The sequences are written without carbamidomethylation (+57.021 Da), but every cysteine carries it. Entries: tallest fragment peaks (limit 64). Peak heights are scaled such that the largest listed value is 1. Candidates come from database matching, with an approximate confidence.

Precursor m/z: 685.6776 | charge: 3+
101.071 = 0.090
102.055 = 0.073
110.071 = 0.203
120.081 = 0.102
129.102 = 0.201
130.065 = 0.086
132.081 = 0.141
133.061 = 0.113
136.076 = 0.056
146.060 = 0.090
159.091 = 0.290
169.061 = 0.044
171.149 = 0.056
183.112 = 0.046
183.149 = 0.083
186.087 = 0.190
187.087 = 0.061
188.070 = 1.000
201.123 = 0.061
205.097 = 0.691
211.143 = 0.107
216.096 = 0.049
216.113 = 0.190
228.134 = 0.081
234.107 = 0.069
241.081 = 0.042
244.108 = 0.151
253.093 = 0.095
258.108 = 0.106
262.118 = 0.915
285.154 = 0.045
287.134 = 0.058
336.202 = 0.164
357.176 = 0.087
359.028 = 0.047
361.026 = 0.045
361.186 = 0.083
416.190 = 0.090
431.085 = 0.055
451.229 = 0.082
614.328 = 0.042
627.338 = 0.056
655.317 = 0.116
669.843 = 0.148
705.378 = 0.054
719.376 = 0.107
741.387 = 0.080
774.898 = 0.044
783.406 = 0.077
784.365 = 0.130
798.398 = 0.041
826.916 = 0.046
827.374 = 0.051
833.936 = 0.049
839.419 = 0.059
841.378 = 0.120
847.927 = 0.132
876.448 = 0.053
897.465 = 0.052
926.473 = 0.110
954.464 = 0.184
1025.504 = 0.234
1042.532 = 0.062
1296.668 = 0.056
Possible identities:
- VVHDGFEGLAKGQVQEVGW - almost certain, 99%
PTMs: none | Elemental formula: C93H139N25O28 | Calculated monoisotopic mass: 2054.0221 Da | Mass error: -5.4 ppm | Explained intensity: 62% | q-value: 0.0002 | From protein: ATP-dependent 6-phosphofructokinase, liver type (PFKL, P17858) | Position in protein: 434-452 | Taxon: Homo sapiens | Measured neutral mass: 2054.011 Da
Ion assignments: [(101.071, "imm Q"), (102.055, "imm E"), (110.071, "imm H"), (120.081, "imm F"), (159.091, "imm W"), (171.149, "a2"), (186.087, "internal GQ"), (187.087, "y1-18"), (205.097, "y1"), (228.134, "internal QV"), (244.108, "y2-18"), (253.093, "internal HD"), (258.108, "internal QE"), (262.118, "y2"), (285.154, "internal GQV"), (336.202, "b3"), (357.176, "internal VQE"), (361.186, "y3"), (451.229, "b4"), (627.338, "y12-18^2"), (655.317, "b6"), (669.843, "b13^2"), (719.376, "b14^2"), (774.898, "b15-17^2"), (783.406, "b15^2"), (784.365, "b7"), (839.419, "b16-17^2"), (841.378, "b8"), (847.927, "b16^2"), (897.465, "b17^2"), (926.473, "a9"), (954.464, "b9"), (1025.504, "b10")]

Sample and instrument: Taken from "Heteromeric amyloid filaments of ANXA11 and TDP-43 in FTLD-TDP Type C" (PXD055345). The biological source of the sample is Homo sapiens. Recorded for this sample: material: prefrontal cortex, sarkosyl-insoluble filament extract; clinical group: FTLD-TDP type C; extract: sarkosyl-insoluble, chymotrypsin digest; fraction: 4. Enzyme: chymotrypsin. The mass spectrometer used was Q Exactive Plus, with HCD as the fragmentation method.